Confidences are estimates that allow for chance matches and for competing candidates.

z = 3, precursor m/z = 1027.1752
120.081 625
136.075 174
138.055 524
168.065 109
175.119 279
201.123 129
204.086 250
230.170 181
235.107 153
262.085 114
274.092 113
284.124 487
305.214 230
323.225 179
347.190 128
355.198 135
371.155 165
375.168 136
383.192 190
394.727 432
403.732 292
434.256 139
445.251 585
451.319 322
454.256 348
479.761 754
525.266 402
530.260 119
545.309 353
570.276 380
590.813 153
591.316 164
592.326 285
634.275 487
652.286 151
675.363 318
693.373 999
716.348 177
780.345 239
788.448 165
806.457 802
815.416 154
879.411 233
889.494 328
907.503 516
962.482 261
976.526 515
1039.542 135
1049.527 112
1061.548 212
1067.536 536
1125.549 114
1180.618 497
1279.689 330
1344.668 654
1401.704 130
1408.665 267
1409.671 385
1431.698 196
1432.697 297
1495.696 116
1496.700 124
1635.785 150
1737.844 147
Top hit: (+304.21)-ESATITC(+57.02)LVTGFSPADVFVQW(+15.99)M(+15.99)QR (moderate)
Assignments:
120.081 625 Imm-F
136.075 174 ?
138.055 524 ?
168.065 109 ?
175.119 279 y1
201.123 129 ?
204.086 250 ?
230.170 181 ?
235.107 153 ?
262.085 114 ?
274.092 113 ?
284.124 487 internal PAD
305.214 230 cleaved tag
323.225 179 ?
347.190 128 ?
355.198 135 ?
371.155 165 internal SPAD
375.168 136 internal ITC(+57.02)
383.192 190 internal PADV
394.727 432 ?
403.732 292 ?
434.256 139 b1
445.251 585 ?
451.319 322 ?
454.256 348 ?
479.761 754 ?
525.266 402 ?
530.260 119 internal PADVF
545.309 353 ?
570.276 380 ?
590.813 153 ?
591.316 164 ?
592.326 285 b3
634.275 487 y4-H2O
652.286 151 y4
675.363 318 b4-H2O
693.373 999 b4
716.348 177 y5-CH4SO
780.345 239 y5
788.448 165 b5-H2O
806.457 802 b5
815.416 154 y6-CH4SO
879.411 233 y6
889.494 328 b6-H2O
907.503 516 b6
962.482 261 y7-CH4SO
976.526 515 ?
1039.542 135 a7
1049.527 112 b7-H2O
1061.548 212 y8-CH4SO
1067.536 536 b7
1125.549 114 y8
1180.618 497 b8
1279.689 330 b9
1344.668 654 y11-CH4SO
1401.704 130 ?
1408.665 267 y11
1409.671 385 y11+i
1431.698 196 y12-CH4SO
1432.697 297 y12-CH4SO+i
1495.696 116 y12
1496.700 124 y12+i
1635.785 150 y14-CH4SO
1737.844 147 ?

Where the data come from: The sample was taken from Homo sapiens. Digestion of the proteins employed trypsin. The instrument in this experiment was Orbitrap Exploris 480; ions were fragmented by HCD.